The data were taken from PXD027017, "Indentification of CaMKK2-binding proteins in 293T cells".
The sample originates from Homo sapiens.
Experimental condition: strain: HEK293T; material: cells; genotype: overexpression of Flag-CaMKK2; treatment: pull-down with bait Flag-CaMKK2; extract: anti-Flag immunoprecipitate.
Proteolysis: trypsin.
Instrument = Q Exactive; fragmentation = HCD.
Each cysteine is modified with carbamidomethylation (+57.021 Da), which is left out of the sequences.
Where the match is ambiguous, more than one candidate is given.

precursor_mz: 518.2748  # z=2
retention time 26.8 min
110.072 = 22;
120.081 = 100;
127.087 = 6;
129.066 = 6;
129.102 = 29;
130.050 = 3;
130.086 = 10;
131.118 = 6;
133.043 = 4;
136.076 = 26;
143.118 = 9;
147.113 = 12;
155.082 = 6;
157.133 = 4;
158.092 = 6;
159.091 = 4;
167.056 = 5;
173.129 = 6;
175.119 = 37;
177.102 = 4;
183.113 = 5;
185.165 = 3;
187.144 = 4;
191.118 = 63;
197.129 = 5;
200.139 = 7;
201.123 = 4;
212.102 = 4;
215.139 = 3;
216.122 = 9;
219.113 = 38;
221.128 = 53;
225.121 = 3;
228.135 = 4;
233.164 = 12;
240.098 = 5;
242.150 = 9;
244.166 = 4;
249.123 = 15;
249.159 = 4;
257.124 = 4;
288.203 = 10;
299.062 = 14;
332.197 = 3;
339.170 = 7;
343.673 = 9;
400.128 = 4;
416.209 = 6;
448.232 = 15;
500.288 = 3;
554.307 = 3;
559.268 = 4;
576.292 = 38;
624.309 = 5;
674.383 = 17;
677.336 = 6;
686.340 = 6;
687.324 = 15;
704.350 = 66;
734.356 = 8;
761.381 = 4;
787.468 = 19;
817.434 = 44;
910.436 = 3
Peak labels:
120.081  imm(F)
133.043  imm(C(cam))
158.092  y1-NH3
175.119  y1
191.118  a2
219.113  b2
242.150  int(IQ)
257.124  int(QQ)
288.203  y2
332.197  b3
448.232  y3
559.268  y4-NH3
576.292  y4
687.324  y5-NH3
704.350  y5
817.434  y6
Potential peptides:
#1 AFIQQCIR: 0.99
Molecular formula: C45H74N14O12S
Calculated monoisotopic mass: 1034.5331 Da
Matched intensity: 52%
Cleavages seen: 6 of 7
Protein match: Kinetochore protein NDC80 homolog (NDC80, O14777)
Taxon: Homo sapiens
Observed mass: 1034.535 Da
Order taken from the database: A1-F2